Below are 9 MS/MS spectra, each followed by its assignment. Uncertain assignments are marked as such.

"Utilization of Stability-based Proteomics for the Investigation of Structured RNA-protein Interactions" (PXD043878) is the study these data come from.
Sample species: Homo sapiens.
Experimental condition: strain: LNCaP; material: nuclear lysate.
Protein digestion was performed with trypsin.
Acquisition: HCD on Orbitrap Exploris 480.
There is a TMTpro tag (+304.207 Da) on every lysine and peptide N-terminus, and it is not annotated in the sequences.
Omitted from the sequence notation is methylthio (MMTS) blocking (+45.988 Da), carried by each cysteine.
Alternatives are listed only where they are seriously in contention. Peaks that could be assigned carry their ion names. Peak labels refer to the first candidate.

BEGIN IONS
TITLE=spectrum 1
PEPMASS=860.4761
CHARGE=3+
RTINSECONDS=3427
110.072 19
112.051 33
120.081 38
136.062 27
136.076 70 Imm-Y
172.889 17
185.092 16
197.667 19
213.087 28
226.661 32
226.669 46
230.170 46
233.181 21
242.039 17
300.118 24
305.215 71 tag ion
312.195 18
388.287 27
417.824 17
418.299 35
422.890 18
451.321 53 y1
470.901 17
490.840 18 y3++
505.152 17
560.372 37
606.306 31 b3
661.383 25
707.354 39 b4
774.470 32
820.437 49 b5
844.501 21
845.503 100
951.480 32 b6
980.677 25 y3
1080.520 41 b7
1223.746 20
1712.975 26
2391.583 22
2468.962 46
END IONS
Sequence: GEDTLMEYLENPKK, almost certain, 99%

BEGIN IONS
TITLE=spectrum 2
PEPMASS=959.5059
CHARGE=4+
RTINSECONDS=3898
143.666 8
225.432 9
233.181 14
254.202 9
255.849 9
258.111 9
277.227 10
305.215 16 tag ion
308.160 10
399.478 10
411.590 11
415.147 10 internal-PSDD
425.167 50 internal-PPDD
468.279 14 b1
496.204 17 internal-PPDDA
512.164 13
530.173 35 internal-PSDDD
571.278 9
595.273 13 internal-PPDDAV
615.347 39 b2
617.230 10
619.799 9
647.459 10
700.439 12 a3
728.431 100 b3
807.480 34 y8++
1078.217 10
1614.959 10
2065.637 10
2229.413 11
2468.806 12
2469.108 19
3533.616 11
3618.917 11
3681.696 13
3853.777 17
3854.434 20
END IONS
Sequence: YFLPPDDAVPSDDDLGTVPDYNQLKK, about even, 60%

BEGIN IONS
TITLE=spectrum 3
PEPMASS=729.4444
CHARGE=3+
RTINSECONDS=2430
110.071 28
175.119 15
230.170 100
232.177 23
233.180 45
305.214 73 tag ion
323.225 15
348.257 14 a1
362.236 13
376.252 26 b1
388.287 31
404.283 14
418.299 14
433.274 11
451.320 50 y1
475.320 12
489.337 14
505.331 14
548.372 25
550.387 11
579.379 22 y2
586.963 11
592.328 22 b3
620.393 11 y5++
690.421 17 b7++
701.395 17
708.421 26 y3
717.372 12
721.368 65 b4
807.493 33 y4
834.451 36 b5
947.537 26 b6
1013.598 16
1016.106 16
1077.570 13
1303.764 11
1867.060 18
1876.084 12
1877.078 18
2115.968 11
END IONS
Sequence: ASEEILKVEQK, almost certain, 99%

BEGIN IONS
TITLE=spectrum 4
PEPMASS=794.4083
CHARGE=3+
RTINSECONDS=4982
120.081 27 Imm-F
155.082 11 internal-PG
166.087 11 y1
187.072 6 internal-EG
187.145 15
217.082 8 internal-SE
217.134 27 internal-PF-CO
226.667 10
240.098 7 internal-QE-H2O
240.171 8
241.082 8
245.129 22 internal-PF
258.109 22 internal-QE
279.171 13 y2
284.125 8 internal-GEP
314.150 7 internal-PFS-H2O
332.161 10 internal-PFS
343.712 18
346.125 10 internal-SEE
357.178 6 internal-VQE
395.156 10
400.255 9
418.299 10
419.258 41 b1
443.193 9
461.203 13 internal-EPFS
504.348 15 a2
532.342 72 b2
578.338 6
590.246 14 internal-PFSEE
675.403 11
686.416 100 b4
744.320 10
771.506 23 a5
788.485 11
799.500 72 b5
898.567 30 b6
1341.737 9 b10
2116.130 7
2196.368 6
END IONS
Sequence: NLPGLVQEGEPFSEEATLF, highly likely, 90%

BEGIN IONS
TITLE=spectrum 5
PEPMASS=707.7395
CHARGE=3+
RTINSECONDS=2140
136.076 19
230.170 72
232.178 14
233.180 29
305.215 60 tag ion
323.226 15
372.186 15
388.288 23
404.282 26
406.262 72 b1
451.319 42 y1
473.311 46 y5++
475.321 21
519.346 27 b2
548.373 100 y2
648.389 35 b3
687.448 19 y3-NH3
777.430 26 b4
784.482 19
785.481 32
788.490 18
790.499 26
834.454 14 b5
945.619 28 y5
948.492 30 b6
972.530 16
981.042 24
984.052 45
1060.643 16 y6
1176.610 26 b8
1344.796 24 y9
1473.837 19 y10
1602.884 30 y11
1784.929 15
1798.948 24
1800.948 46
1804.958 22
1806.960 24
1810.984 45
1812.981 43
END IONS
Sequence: TIEEGNLDIQRPK, almost certain, 99%

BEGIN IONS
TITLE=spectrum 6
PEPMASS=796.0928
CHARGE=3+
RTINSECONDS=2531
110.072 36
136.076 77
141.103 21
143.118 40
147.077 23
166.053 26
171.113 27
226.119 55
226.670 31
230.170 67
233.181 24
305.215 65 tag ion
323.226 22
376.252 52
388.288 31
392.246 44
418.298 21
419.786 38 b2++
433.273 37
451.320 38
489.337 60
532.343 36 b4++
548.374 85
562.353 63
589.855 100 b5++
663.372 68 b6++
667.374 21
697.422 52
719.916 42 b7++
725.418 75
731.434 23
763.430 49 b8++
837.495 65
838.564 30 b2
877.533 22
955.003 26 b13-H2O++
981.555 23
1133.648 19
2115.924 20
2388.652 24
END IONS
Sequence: TKPQDM[Oxidation]ISAGGESVAGIT, highly likely, 85%

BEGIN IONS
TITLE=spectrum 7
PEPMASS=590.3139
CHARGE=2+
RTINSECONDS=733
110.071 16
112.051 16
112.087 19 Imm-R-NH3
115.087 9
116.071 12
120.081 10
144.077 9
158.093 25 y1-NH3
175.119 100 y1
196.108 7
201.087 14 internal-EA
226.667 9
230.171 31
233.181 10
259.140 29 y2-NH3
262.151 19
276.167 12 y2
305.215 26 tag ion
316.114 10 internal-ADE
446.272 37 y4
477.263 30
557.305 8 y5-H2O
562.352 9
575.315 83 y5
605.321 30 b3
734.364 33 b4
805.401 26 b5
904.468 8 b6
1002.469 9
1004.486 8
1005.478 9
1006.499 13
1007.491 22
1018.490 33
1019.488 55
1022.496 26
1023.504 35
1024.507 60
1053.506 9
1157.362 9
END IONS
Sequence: NADEAVTR, almost certain, 99%

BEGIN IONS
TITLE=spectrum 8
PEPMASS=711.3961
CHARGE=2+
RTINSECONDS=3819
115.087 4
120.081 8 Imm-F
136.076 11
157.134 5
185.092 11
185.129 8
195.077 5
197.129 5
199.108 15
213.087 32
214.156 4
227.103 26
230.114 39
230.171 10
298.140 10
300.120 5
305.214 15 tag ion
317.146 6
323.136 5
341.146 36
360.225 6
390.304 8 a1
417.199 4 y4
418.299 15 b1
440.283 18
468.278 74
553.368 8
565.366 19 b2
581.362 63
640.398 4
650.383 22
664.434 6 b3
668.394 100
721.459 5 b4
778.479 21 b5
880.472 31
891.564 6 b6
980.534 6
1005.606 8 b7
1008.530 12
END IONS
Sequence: IFVGGLNPEAT, highly likely, 90%

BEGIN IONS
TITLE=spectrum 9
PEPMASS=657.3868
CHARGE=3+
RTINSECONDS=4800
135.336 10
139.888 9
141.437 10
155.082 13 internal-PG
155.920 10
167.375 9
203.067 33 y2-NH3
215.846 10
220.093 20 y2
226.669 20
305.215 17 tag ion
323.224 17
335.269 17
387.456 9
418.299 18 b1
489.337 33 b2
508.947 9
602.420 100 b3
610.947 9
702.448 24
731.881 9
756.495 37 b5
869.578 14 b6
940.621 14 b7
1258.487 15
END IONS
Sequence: IAIPGLAGAGNSVLLVSN, highly likely, 90%